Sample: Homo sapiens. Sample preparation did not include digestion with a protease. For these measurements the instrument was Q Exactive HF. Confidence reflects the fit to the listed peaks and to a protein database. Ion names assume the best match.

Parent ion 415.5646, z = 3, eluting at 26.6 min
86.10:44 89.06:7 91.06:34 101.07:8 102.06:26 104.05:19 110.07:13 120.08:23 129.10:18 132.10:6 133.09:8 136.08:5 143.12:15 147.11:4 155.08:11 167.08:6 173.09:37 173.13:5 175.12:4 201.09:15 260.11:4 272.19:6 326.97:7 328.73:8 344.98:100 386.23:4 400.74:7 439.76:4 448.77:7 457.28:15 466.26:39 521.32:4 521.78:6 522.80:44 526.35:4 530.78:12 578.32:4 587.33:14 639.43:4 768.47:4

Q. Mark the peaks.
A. 132.10 y1 +L; 272.19 y4²⁺ +RVR; 328.73 y5²⁺ +L; 457.28 y7²⁺ +QE; 522.80 y8²⁺ +M; 587.33 y9²⁺ +E; 201.09 b2 +AE; 526.35 y4-NH3; 639.43 y5-NH3; 768.47 y6-NH3; 448.77 y7-NH3²⁺; 578.32 y9-H2O²⁺; 173.09 a2; 86.10 Imm-L/I; 101.07 Imm-Q; 102.06 Imm-E; 104.05 Imm-M

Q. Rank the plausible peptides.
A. AEMQELRVRL
Assignment confidence: 99%
Not ruled out: nothing close